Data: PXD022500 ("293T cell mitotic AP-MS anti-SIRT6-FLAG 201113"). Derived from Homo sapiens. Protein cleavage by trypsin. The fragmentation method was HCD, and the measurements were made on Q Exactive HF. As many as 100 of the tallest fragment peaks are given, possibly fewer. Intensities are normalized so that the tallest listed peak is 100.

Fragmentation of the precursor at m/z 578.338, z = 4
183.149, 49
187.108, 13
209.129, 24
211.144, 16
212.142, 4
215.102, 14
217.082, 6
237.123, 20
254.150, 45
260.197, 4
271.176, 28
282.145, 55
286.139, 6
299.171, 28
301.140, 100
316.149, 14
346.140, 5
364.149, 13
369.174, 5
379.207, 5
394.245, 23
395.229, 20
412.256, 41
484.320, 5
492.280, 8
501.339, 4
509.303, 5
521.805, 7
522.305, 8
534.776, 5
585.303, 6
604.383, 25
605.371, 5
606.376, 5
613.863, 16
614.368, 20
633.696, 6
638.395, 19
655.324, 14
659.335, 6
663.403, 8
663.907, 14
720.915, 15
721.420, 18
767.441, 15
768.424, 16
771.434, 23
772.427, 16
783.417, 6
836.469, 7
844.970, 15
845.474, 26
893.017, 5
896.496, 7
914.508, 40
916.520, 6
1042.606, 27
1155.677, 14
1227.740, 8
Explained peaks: b(2)-NH3+ at 282.145; int(IP-CO) at 183.149; b(3)+ at 412.256; y(7)+ at 914.508; a(2)+ at 271.176; b(2)+ at 299.171; y(8)+ at 1042.606; y(14)++ isotope at 845.474; b(5)-H2O+ at 604.383; b(3)-H2O+ at 394.245; y(13)++ at 771.434; y(10)++ isotope at 614.368; b(3)-NH3+ at 395.229; y(5)+ at 638.395; y(12)++ isotope at 721.420; y(10)++ at 613.863; int(IP) at 211.144; y(14)++ at 844.970; y(6)+ at 767.441; y(12)++ at 720.915; int(TDV) at 316.149; y(9)+ at 1155.677; int(DV) at 215.102; int(FTD) at 364.149; int(DV-CO) at 187.108; y(8)++ isotope at 522.305; y(11)++ at 663.403; b(4)-NH3+ at 492.280; y(14)-NH3++ at 836.469; y(8)++ at 521.805; y(7)-H2O+ at 896.496; y(16)+++ at 633.696; int(TD) at 217.082; int(DVA) at 286.139; int(FTD-H2O) at 346.140; b(5)-NH3+ at 605.371; int(HQL) at 379.207; y(4)-NH3+ at 484.320; b(4)+ at 509.303; y(2)+ at 260.197; y(4)+ at 501.339
Putative IDs:
#1 (cam)-QLIPIFTDVALKFEHQLIK (prob. 0.40)
#2 another sequence or form (prob. 0.60)
Measured neutral mass: 2309.323 Da